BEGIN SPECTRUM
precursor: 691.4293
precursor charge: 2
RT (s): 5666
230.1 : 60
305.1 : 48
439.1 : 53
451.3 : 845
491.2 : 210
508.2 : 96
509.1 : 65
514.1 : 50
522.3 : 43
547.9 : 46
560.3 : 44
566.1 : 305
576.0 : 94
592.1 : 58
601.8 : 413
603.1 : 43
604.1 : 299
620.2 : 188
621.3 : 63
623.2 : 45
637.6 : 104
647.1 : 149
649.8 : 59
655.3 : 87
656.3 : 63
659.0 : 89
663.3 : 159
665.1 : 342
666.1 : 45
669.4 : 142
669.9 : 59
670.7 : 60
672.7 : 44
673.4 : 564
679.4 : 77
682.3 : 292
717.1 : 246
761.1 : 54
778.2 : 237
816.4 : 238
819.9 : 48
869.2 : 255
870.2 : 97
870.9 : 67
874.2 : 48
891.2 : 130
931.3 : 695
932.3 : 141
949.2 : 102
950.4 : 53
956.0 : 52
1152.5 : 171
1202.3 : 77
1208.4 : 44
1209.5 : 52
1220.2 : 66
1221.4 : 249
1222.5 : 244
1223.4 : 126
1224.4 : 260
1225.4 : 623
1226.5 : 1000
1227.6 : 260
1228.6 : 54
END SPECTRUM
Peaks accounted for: y1 (451.3) | y2 (566.1) | y3 (665.1) | y4 (778.2) | y5 (891.2) | b2 (491.2) | b3 (604.1) | b4 (717.1) | b5 (816.4) | b6 (931.3) | y3-H2O (647.1) | a3 (576.0) | parent-H2O++ (682.3) | y3 isotope (666.1) | b6 isotope (932.3)
Peptide matches:
1. [+304.2071]-GEIIVDK[+304.2071] | 95%
Mods: a TMTpro tag on the N-terminus and a TMTpro tag on K7
Formula: C50[13C]14H110N10[15N]4O18
Monoisotopic mass: 1380.8474 Da
Backbone bonds with an ion: 5 of 6
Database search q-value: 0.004
Observed mass: 1380.844 Da
Termini: one end was not made by the enzyme
Stretches of unproven order: G1-E2

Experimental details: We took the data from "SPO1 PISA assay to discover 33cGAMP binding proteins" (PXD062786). Sample species: Bacillus phage SPO1. Proteolytic enzyme: trypsin. Recorded with CID fragmentation (instrument: Orbitrap Eclipse). MS2 resolution: low (0.5 m/z tolerance).